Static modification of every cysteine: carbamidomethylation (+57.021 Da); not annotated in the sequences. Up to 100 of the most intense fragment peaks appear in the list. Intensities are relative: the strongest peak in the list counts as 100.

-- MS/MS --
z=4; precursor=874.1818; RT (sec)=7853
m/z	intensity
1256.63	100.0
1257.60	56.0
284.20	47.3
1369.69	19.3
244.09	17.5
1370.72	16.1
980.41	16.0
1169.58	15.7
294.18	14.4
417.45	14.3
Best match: LGIIDDDGIDHVFTGAELNELSDEEFQKVFK (confidence 0.60)
Precursor neutral mass: 3492.698 Da
Matched peaks:
  244.09 internal NE
  284.20 b(3)
  294.18 y(2)
  1169.58 y(9)
  1256.63 y(10)
  1369.69 y(11)

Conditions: The biological material was derived from Streptococcus mutans serotype C. Peptides were generated by digestion with trypsin. Run on Q Exactive HF.